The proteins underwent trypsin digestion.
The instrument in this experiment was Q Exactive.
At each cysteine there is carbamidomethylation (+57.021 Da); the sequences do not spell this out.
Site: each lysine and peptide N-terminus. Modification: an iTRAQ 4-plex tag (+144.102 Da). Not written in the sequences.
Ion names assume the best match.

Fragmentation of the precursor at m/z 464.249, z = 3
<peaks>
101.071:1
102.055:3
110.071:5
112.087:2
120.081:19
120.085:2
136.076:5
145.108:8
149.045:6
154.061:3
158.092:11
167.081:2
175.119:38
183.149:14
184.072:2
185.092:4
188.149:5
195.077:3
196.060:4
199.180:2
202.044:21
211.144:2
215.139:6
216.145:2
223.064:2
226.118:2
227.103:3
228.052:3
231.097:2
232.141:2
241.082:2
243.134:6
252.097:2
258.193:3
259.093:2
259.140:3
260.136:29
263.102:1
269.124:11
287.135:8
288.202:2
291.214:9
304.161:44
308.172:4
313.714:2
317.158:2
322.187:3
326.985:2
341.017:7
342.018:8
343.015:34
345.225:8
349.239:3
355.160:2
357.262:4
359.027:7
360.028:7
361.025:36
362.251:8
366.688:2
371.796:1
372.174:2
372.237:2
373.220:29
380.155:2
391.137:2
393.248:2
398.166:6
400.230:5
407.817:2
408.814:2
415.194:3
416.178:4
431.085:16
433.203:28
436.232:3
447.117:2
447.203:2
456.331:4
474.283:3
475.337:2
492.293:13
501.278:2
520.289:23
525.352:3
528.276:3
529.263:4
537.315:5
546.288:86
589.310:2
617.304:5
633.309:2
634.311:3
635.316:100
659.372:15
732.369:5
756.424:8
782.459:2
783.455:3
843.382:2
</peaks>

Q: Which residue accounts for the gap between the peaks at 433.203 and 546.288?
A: For a gap of 113.085, the match is leucine or isoleucine (L/I), with residue mass 113.084.

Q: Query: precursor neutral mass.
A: 1389.725 Da, from (m/z − 1.00728) × 3.

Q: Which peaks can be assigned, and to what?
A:
immonium E 102.06
immonium R-17 112.09
immonium F 120.08
whole tag 145.11
y1-17 158.09
y1 175.12
internal PI-28 183.15
internal PI 211.14
internal IE-28 215.14
internal EE-28 231.10
a1 232.14
internal EE-18 241.08
internal IE 243.13
internal EE 259.09
b1 260.14
internal FD 263.10
y2-17 287.14
y2 304.16
a2 345.23
internal IEE 372.17
b2 373.22
y3-18 415.19
y3-17 416.18
y3 433.20
y7(2+) 436.23
a3 492.29
b3 520.29
y4-18 528.28
y4-17 529.26
y4 546.29
b4-18 617.30
b4 635.32
y5 659.37
b5 732.37
y6 756.42

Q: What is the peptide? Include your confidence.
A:
1. DLFDPIIEER, 99%

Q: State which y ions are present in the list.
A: y1, y2, y3, y4, y5, y6 and y7.

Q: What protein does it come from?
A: Creatine kinase B-type (Ckb, Q04447), residues 87 to 96.